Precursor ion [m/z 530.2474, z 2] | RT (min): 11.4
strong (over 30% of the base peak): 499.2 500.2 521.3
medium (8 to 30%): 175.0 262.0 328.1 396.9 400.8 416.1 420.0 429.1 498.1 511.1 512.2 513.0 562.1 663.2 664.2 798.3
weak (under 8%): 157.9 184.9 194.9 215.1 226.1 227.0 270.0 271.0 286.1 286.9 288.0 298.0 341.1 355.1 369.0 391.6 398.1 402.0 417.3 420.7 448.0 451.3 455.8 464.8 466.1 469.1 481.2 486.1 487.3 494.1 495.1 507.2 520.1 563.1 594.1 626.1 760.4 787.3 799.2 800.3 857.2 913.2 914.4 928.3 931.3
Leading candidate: MAGHTNC[Carbamidomethyl]IR (prob. 99%)
Chemical formula: C41H70N16O13S2; Calculated monoisotopic mass: 1058.4750 Da; Error: +5.0 ppm; Share of listed intensity explained: 31%; Bond coverage: 7 of 8; Source protein: Cell division protein FtsN (ftsN, P29131); Position in protein: 306-314; Taxon: Escherichia coli; Residues the ladder does not order: I8-R9
Annotation: [(175.0, "y1 or a2"), (184.9, "b2-H2O"), (288.0, "y2"), (369.0, "a4"), (396.9, "b4"), (400.8, "y6(2+)"), (420.0, "y7-H2O(2+)"), (429.1, "y7(2+)"), (448.0, "y3"), (498.1, "b5"), (521.3, "precursor-H2O(2+)"), (562.1, "y4"), (563.1, "y4 isotope"), (594.1, "b6-H2O"), (663.2, "y5"), (664.2, "y5 isotope"), (928.3, "y8")]

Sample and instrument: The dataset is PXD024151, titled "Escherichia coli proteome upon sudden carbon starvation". The sample comes from Escherichia coli. The study compares the proteome of Escherichia coli in exponential growth in LB with cells that were suddenly shifted to carbon-free M9 salts for 4 hours. Each condition has two biological replicates, analysed label-free. The sample: material: cells. The sample was digested using trypsin. Acquisition details: instrument LTQ Orbitrap Elite, fragmentation CID. Expect fragment mass errors of up to 0.5 m/z.